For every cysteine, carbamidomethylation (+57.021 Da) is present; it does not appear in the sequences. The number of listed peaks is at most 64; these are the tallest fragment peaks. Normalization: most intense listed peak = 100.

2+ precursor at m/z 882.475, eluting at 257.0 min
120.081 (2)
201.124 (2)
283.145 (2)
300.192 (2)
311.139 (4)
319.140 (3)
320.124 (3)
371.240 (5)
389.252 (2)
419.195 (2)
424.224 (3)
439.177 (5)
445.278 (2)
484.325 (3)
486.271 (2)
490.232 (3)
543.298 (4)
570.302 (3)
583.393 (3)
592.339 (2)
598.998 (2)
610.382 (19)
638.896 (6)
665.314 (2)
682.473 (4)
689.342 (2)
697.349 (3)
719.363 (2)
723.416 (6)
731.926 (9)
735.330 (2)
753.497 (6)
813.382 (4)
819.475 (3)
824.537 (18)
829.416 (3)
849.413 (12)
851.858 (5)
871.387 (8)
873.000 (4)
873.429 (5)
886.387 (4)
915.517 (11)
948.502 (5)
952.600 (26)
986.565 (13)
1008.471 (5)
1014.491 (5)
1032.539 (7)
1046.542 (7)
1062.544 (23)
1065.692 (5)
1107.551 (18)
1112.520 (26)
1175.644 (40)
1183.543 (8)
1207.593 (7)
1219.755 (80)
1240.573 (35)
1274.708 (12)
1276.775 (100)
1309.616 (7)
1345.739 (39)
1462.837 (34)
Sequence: N(deam)FGVAVINENLFALNK (confidence 95%)
Calculated mass: 1762.9254 Da
Intensity explained: 20%
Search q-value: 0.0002
Source protein: Pyrophosphate--fructose 6-phosphate 1-phosphotransferase (BN1205_067980, B9Q857)
Species: Toxoplasma gondii
What each peak is: 445.278 -> y4, 592.339 -> y5, 819.475 -> y7, 948.502 -> y8, 1062.544 -> y9, 1175.644 -> y10, 1274.708 -> y11, 1345.739 -> y12, 320.124 -> b3, 419.195 -> b4, 490.232 -> b5, 120.081 -> imm(F)

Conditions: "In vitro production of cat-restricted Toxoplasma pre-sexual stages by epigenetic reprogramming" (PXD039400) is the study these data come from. Species in the dataset: Homo sapiens and Toxoplasma gondii RH. Recorded for this sample: strain: RH AP2XII-1 mAID / AP2XI-2 mAID; material: infected human foreskin fibroblast cells; genotype: AP2XII-1 and AP2XI-2 conditional double knockdown (auxin-inducible degron); treatment: indole-3-acetic acid (AP2 depletion); time: 48 h; medium: DMEM with 10% fetal bovine serum. For digestion, trypsin was used. The data come from Q Exactive HF.